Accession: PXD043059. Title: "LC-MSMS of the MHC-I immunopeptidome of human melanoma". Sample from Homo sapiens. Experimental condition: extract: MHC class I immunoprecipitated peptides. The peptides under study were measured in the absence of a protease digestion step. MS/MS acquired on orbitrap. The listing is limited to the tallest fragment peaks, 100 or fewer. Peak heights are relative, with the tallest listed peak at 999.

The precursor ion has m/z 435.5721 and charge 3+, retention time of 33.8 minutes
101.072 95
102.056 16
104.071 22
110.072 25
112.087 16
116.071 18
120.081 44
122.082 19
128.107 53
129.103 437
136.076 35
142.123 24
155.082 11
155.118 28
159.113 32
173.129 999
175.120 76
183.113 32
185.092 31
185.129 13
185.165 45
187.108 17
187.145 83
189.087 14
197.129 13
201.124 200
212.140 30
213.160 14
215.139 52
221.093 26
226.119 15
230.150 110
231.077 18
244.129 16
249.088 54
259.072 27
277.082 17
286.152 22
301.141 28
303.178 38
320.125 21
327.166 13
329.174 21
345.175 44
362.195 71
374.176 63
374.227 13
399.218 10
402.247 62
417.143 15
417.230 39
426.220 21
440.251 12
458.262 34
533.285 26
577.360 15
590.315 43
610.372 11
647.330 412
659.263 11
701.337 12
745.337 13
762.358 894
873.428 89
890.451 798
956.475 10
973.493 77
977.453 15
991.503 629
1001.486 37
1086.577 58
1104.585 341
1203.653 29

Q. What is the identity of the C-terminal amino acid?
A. Arginine, symbol R.

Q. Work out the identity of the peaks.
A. 173.129 [a2] | 762.358 [y7] | 890.451 [y8] | 991.503 [y9] | 647.330 [y6] | 1104.585 [y10] | 201.124 [b2] | 230.150 [int(TK)] | 101.072 [imm. Q] | 873.428 [y8-NH3] | 187.145 [int(IT-CO)] | 973.493 [y9-H2O] | 175.120 [y1] | 402.247 [y3] | 1086.577 [y10-H2O] | 215.139 [int(IT)] | 185.165 [int(VI-CO)] | 345.175 [int(TKD)] | 303.178 [y2] | 458.262 [int(ITKD)] | 183.113 [b2-H2O] | 212.140 [int(TK-H2O)] | 1203.653 [y11] | 533.285 [y4] | 286.152 [y2-NH3] | 244.129 [int(KD)] | 112.087 [imm. R-NH3] | 213.160 [int(VI)] | 745.337 [y7-NH3] | 327.166 [int(TKD-H2O)] | 197.129 [int(IT-H2O)]

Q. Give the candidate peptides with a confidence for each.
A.
  TVITKDGGMVQR: confident, 99%

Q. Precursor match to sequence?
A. The m/z calculates to 435.5712, so the error is +2.0 ppm.

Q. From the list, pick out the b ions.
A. b2.

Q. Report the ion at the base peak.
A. At m/z 173.129: a2, corresponding to the first 2 residues (TV), charge 1+, minus CO.

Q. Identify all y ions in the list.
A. y1, y2, y3, y4, y6, y7, y8, y9, y10 and y11.